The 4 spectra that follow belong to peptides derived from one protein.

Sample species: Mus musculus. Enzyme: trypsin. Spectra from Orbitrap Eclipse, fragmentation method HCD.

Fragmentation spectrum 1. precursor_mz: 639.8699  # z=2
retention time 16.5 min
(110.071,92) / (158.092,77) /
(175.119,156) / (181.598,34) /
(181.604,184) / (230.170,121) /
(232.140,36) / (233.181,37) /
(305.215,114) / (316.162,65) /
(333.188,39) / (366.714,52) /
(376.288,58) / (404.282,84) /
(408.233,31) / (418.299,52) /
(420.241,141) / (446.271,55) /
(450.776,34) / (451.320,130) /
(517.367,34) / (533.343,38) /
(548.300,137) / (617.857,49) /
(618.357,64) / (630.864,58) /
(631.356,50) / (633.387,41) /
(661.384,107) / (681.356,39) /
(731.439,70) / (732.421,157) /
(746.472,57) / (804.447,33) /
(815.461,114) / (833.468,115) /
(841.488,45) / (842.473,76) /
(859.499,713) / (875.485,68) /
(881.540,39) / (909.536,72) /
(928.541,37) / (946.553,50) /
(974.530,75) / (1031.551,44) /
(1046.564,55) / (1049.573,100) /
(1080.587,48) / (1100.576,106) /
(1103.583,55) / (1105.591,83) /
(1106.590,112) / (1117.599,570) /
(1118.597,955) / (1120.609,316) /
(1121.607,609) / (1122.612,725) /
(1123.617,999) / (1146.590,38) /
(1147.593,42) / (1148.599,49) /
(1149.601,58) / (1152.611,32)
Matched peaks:
  175.119 y1 +R
  232.140 y2 +G
  333.188 y3 +T
  446.271 y4 +L
  618.357 y6 +AT
  731.439 y7 +L
  859.499 y8 +Q
  420.241 b1 +[TMTpro]-D
  548.300 b2 +Q
  661.384 b3 +L
  732.421 b4 +A
  833.468 b5 +T
  946.553 b6 +L
  158.092 y1-NH3
  316.162 y3-NH3
  841.488 y8-H2O
  842.473 y8-NH3
  815.461 b5-H2O
  928.541 b6-H2O
  633.387 a3
  630.864 parent-H2O 2+
  631.356 parent-NH3 2+
  305.215 tag ion
Best match: [TMTpro]-DQLATLTGR
Estimated confidence: confident
Also possible: nothing close

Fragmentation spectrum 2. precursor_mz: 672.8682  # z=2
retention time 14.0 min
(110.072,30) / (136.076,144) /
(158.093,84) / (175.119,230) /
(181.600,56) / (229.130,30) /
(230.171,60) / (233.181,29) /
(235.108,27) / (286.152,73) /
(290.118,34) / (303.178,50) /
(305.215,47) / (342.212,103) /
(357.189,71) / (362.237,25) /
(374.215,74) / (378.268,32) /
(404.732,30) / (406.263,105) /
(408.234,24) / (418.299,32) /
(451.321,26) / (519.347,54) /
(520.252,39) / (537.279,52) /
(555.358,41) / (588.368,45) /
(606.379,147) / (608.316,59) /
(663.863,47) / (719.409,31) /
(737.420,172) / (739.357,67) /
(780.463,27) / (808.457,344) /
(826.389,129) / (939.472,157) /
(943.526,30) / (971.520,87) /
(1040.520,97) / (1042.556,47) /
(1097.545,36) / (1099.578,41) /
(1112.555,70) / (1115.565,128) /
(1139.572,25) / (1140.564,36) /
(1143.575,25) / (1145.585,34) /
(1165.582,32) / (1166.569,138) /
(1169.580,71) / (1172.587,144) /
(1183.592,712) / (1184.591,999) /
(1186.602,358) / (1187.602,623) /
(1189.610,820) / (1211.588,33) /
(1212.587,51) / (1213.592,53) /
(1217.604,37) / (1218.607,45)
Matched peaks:
  175.119 y1 +R
  303.178 y3 +GA
  374.215 y4 +A
  537.279 y5 +Y
  608.316 y6 +A
  739.357 y7 +M
  826.389 y8 +S
  939.472 y9 +L
  406.263 b1 +[TMTpro]-T
  519.347 b2 +L
  606.379 b3 +S
  737.420 b4 +M
  808.457 b5 +A
  971.520 b6 +Y
  1042.556 b7 +A
  1099.578 b8 +G
  158.093 y1-NH3
  229.130 y2-NH3
  286.152 y3-NH3
  357.189 y4-NH3
  520.252 y5-NH3
  588.368 b3-H2O
  719.409 b4-H2O
  378.268 a1
  780.463 a5
  943.526 a6
  663.863 parent-H2O 2+
  290.118 internal SMA
  136.076 Y immonium
  305.215 tag ion
Best match: [TMTpro]-TLSMAYAGAR
Estimated confidence: confident
Also possible: nothing close

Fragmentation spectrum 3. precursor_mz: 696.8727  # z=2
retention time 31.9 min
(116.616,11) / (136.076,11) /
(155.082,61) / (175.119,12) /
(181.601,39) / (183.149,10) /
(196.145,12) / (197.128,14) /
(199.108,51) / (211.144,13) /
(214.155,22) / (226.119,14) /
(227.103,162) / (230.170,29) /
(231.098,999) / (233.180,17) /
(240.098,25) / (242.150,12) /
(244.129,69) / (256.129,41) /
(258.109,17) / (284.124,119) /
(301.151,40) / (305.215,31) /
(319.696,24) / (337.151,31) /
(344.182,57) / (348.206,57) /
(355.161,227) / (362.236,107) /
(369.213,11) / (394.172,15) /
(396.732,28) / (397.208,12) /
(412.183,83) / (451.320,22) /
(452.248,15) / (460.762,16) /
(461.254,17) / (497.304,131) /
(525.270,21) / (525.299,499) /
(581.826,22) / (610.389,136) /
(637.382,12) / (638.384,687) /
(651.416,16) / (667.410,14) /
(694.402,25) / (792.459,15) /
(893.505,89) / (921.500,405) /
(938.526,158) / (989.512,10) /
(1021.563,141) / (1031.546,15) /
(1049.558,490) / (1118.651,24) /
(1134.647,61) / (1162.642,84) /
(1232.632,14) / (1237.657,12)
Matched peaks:
  231.098 y2 +PD
  344.182 y3 +L
  362.236 b1 +[TMTpro]-G
  525.299 b2 +Y
  638.384 b3 +L
  792.459 b5 +GP
  921.500 b6 +E
  1049.558 b7 +Q
  1162.642 b8 +L
  1031.546 b7-H2O
  497.304 a2
  610.389 a3
  893.505 a6
  1021.563 a7
  1134.647 a8
  155.082 internal GP
  183.149 internal LP-CO
  199.108 internal PE-CO
  211.144 internal LP
  214.155 internal QL-CO
  227.103 internal PE
  240.098 internal EQ-H2O
  242.150 internal QL
  258.109 internal EQ
  284.124 internal GPE
  337.151 internal PEQ-H2O
  355.161 internal PEQ
  397.208 internal LGPE
  412.183 internal GPEQ
  136.076 Y immonium
  305.215 tag ion
Best match: [TMTpro]-GYLGPEQLPD
Estimated confidence: confident
Also possible: nothing close

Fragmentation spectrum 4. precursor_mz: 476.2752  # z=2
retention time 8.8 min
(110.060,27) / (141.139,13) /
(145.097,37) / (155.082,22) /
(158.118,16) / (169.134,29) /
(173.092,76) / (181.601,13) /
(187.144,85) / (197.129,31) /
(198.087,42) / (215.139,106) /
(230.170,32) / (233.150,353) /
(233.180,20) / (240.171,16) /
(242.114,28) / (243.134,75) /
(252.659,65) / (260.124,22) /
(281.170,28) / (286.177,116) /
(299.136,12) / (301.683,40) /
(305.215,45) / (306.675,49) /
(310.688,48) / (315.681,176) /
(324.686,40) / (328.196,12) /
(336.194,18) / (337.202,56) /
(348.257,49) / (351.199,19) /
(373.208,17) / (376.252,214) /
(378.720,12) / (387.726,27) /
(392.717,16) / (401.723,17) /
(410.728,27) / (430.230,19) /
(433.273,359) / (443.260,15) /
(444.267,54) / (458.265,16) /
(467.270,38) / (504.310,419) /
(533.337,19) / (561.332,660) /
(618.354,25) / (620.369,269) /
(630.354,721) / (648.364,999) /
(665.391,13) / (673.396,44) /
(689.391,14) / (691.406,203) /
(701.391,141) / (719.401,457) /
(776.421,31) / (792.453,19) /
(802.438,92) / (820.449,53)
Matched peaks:
  233.150 y2 +TL
  376.252 b1 +[TMTpro]-A
  433.273 b2 +G
  504.310 b3 +A
  561.332 b4 +G
  648.364 b5 +S
  719.401 b6 +A
  820.449 b7 +T
  215.139 y2-H2O
  286.177 y3-H2O
  373.208 y4-H2O
  430.230 y5-H2O
  630.354 b5-H2O
  701.391 b6-H2O
  802.438 b7-H2O
  348.257 a1
  533.337 a4
  620.369 a5
  691.406 a6
  792.453 a7
  467.270 parent-H2O 2+
  145.097 internal AT-CO
  155.082 internal AT-H2O
  173.092 internal AT
  242.114 internal SAT-H2O
  260.124 internal SAT
  305.215 tag ion
Best match: [TMTpro]-AGAGSATL
Estimated confidence: confident
Also possible: nothing close

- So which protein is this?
  Malate dehydrogenase, mitochondrial (Mdh2, P08249).

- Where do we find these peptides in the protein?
  GYLGPEQLPD (79-88), DQLATLTGR (221-229), AGAGSATL (242-249), TLSMAYAGAR (248-257).

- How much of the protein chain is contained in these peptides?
  That is 35 of 338 residues, so 10%.